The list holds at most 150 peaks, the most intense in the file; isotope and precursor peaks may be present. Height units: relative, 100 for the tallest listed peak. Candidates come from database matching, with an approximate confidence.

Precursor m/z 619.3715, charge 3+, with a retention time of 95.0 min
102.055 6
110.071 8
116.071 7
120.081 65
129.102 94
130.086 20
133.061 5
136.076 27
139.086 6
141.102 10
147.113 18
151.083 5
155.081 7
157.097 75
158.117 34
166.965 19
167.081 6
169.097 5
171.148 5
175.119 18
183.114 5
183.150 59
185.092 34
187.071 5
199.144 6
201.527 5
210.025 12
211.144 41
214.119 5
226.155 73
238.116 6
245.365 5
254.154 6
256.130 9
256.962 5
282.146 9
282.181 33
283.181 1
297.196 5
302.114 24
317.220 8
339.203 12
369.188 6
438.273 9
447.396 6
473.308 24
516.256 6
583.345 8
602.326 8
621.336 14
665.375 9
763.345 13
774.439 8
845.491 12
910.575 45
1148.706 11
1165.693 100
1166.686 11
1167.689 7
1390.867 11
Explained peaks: y1 +K 147.113 | y3 +GL 317.220 | y5 +GV 473.308 | y9 910.575 | y12 +PGT 1165.693 | y12 2+ 583.345 | b2 +(+42.01)-AA 185.092 | b3 +P 282.146 | b9 845.491 | y1-H2O 129.102 | y1-NH3 130.086 | b2-H2O 167.081 | a2 157.097 | a3 254.154 | internal-GVG 214.119 | internal-PGT 256.130 | internal-APL 282.181 | internal-PLQ 339.203 | internal-PLQV 438.273 | internal-APL M+1 283.181
Sequence: (+42.01)-AAPLAPKPGTPLQVGVGLK
P(correct): 85%
Matched intensity: 47%
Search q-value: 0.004
Neutral mass: 1855.093 Da
Order taken from the database: A1-A2, L4-K7, P8-G9, P11-V14, G15-V16, G17-L18

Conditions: Digested with trypsin. Data acquired on Q Exactive HF.